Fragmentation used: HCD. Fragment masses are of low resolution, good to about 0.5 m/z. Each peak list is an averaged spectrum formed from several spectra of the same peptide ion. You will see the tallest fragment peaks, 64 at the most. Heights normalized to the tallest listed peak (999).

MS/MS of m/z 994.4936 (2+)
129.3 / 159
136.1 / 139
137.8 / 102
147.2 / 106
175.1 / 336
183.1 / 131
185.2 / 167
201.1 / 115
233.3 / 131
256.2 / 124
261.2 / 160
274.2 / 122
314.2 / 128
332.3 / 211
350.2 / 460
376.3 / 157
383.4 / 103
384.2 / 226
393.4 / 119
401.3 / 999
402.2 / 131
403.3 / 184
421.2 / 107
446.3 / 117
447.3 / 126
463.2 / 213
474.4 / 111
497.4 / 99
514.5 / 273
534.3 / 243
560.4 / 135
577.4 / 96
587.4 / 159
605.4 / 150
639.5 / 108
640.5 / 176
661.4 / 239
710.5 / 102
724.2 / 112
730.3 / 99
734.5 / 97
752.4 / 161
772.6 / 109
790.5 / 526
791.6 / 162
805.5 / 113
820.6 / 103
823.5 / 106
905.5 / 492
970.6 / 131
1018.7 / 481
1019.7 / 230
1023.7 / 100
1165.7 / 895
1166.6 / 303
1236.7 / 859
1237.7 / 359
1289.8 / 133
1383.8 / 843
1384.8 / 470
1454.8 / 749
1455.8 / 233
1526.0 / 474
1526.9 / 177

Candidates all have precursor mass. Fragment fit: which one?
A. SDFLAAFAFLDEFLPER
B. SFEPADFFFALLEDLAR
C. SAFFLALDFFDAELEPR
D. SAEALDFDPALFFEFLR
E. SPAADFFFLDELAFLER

A
Matches among the b and y ions: 19 for A, 2 for B, 3 for C, 3 for D and 3 for E.

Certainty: confident, 99%
Ions assigned: {"401.3": "y3", "514.5": "y4", "661.4": "y5", "790.5": "y6", "905.5": "y7", "1018.7": "y8", "1165.7": "y9", "1236.7": "y10", "1383.8": "y11", "1454.8": "y12", "1526.0": "y13", "350.2": "b3", "463.2": "b4", "534.3": "b5", "605.4": "b6", "752.4": "b7", "823.5": "b8", "970.6": "b9", "383.4": "y3-H2O", "384.2": "y3-NH3", "497.4": "y4-NH3", "185.2": "b2-H2O", "332.3": "b3-H2O", "446.3": "b4-NH3", "587.4": "b6-H2O", "734.5": "b7-H2O", "805.5": "b8-H2O", "577.4": "a6", "175.1": "y1 or a2", "402.2": "y3 13C", "791.6": "y6 13C", "1019.7": "y8 13C", "1166.6": "y9 13C", "1237.7": "y10 13C", "1384.8": "y11 13C", "1455.8": "y12 13C", "1526.9": "y13 13C"}